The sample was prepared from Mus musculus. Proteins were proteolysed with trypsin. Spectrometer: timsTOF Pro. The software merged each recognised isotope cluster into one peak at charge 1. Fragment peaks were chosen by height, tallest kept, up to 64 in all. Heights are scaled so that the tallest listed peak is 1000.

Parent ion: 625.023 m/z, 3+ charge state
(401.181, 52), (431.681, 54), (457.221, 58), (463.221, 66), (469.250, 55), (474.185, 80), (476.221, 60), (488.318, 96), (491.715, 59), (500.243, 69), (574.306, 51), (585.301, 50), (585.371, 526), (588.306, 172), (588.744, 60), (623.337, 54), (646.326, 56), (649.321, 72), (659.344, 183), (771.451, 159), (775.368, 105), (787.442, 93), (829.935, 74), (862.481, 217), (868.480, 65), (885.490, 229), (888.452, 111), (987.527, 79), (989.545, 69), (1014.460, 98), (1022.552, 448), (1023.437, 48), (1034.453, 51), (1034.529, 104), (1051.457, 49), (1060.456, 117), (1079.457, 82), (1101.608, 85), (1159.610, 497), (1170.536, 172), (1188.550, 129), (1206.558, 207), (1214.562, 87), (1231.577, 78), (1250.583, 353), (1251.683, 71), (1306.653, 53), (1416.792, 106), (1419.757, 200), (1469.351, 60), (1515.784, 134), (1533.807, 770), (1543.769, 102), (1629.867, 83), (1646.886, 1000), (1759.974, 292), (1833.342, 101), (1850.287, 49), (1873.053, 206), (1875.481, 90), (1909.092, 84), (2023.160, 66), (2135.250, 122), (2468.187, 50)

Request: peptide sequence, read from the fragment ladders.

Precursor at m/z 625.023 and 3+, hence neutral mass 1872.047 Da.

The y series goes from the C-terminus, and its starting value is water plus a proton (19.018):
y(n) 488.318: +469.300 = a gap that this step does not resolve
y(n) 585.371: +97.053 = P
y(n) 771.451: +186.080 = W
y(n) 885.490: +114.039 = N
y(n) 1022.552: +137.062 = H
y(n) 1159.610: +137.058 = H
y(n) 1419.757: +260.147 = a gap (could be F + L/I, in either order)
y(n) 1533.807: +114.050 = N
y(n) 1646.886: +113.079 = L/I
y(n) 1759.974: +113.088 = L/I
Spacing between the final y ion and MH+: 113.08 = L/I

So far the sequence reads LLLN[260.147]HHNWP[469.300], with masses in place of the unread parts. Mass does not tell L from I, so L stands for either.

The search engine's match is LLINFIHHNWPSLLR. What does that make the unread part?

FI accounts for the 260.147 gap (calc. 260.152).
SLLR accounts for the 469.300 gap (calc. 469.301).
Whole peptide: calculated 1872.052 Da, measured 1872.047.

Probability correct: 0.99
Fragment assignments: {"y4": 488.318, "y5": 585.371, "y6": 771.451, "y7": 885.490, "y8": 1022.552, "y9": 1159.610, "y11": 1419.757, "y12-H2O": 1515.784, "y12": 1533.807, "y13-NH3": 1629.867, "y13": 1646.886, "y14": 1759.974, "precursor": 1873.053}